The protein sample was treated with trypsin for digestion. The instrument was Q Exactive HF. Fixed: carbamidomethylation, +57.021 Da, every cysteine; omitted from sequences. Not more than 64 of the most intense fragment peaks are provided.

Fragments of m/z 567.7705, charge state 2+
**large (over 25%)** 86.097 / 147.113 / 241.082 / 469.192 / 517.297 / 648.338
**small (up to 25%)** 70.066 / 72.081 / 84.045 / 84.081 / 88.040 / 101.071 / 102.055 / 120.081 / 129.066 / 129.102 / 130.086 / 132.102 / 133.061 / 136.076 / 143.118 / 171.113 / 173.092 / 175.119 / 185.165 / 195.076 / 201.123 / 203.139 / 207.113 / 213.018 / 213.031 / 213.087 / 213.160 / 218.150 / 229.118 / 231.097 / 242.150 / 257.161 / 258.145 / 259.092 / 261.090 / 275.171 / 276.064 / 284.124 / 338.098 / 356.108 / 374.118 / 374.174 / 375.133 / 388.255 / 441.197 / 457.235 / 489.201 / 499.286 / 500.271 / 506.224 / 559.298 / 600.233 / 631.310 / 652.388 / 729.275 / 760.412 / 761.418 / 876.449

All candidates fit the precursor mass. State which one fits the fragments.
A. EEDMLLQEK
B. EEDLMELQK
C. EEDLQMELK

Choice B, EEDLMELQK.

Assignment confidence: 0.99
Annotation:
ion	m/z
immonium L/I	86.10
y5	648.34
y4	517.30
b4-H2O	469.19
y1	147.11
b2-H2O	241.08
b3-H2O	356.11
a2	231.10
y3	388.26
y1-H2O	129.10
int(DL-CO)	201.12
b2	259.09
y2	275.17
y2-NH3	258.15
a1	102.06
y6	761.42
y1-NH3	130.09
immonium E-H2O	84.05
int(DL)	229.12
int(ME)	261.09
y4-H2O	499.29
y7	876.45
b3	374.12
b5-H2O	600.23
immonium K-NH3	84.08
int(LQ)	242.15
immonium D	88.04
y2-H2O	257.16
y4-NH3	500.27
y5-NH3	631.31
int(LME)	374.17
immonium Q	101.07
b6-H2O	729.28
int(EDLM)	489.20